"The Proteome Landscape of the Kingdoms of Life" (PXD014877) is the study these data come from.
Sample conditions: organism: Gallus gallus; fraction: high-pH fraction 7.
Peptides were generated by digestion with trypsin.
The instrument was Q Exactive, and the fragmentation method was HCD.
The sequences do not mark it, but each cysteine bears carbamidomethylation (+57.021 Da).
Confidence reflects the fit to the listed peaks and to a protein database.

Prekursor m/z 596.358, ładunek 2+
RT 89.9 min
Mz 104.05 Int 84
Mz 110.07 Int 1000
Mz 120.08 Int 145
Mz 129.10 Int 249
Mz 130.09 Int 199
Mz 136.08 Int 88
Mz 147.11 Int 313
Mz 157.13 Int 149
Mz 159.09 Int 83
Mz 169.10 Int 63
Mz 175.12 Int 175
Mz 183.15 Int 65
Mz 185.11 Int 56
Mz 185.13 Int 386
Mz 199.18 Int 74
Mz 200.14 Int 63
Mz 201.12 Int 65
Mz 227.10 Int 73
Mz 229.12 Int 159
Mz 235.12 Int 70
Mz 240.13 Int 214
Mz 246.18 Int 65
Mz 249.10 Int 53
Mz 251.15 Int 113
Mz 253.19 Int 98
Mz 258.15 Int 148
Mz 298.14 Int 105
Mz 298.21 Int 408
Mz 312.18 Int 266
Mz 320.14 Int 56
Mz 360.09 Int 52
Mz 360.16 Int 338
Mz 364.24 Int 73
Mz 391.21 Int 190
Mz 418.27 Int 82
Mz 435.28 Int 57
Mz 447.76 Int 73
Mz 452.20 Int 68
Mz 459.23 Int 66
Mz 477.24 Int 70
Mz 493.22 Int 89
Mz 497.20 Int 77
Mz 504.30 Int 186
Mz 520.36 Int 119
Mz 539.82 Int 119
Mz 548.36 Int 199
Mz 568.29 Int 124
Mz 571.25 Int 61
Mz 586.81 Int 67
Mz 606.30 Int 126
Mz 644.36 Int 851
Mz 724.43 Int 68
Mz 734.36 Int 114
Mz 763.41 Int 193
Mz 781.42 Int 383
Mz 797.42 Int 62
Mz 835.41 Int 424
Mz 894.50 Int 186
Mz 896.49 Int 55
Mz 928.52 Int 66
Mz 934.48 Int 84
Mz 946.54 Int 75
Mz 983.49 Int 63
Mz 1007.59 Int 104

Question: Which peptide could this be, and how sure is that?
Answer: LALLHPEATVK, secure

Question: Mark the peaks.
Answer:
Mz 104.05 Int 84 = ?
Mz 110.07 Int 1000 = H immonium
Mz 120.08 Int 145 = ?
Mz 129.10 Int 249 = y1-H2O
Mz 130.09 Int 199 = y1-NH3
Mz 136.08 Int 88 = ?
Mz 147.11 Int 313 = y1
Mz 157.13 Int 149 = a2
Mz 159.09 Int 83 = ?
Mz 169.10 Int 63 = ?
Mz 175.12 Int 175 = ?
Mz 183.15 Int 65 = ?
Mz 185.11 Int 56 = ?
Mz 185.13 Int 386 = b2
Mz 199.18 Int 74 = ?
Mz 200.14 Int 63 = ?
Mz 201.12 Int 65 = TV internal
Mz 227.10 Int 73 = PE internal
Mz 229.12 Int 159 = ?
Mz 235.12 Int 70 = HP internal
Mz 240.13 Int 214 = ?
Mz 246.18 Int 65 = y2
Mz 249.10 Int 53 = ?
Mz 251.15 Int 113 = LH internal
Mz 253.19 Int 98 = ?
Mz 258.15 Int 148 = ?
Mz 298.14 Int 105 = PEA internal
Mz 298.21 Int 408 = b3
Mz 312.18 Int 266 = ?
Mz 320.14 Int 56 = ?
Mz 360.09 Int 52 = ?
Mz 360.16 Int 338 = ?
Mz 364.24 Int 73 = LLH internal
Mz 391.21 Int 190 = y7²⁺
Mz 418.27 Int 82 = y4
Mz 435.28 Int 57 = ALLH internal
Mz 447.76 Int 73 = y8²⁺
Mz 452.20 Int 68 = ?
Mz 459.23 Int 66 = ?
Mz 477.24 Int 70 = LHPE internal
Mz 493.22 Int 89 = ?
Mz 497.20 Int 77 = ?
Mz 504.30 Int 186 = y9²⁺
Mz 520.36 Int 119 = a5
Mz 539.82 Int 119 = y10²⁺
Mz 548.36 Int 199 = b5
Mz 568.29 Int 124 = ?
Mz 571.25 Int 61 = ?
Mz 586.81 Int 67 = ?
Mz 606.30 Int 126 = ?
Mz 644.36 Int 851 = y6
Mz 724.43 Int 68 = ?
Mz 734.36 Int 114 = ?
Mz 763.41 Int 193 = y7-H2O
Mz 781.42 Int 383 = y7
Mz 797.42 Int 62 = ?
Mz 835.41 Int 424 = ?
Mz 894.50 Int 186 = y8
Mz 896.49 Int 55 = ?
Mz 928.52 Int 66 = b9-H2O
Mz 934.48 Int 84 = ?
Mz 946.54 Int 75 = b9
Mz 983.49 Int 63 = ?
Mz 1007.59 Int 104 = y9

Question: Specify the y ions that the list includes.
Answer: y1, y2, y4, y6, y7, y8, y9 and y10.

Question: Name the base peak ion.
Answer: The identity of the m/z 110.07 peak is H immonium: the immonium ion of histidine.

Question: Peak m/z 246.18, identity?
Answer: m/z 246.18 is identified as y2, representing the last 2 residues (VK), charge 1+.

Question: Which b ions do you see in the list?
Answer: b2, b3, b5 and b9.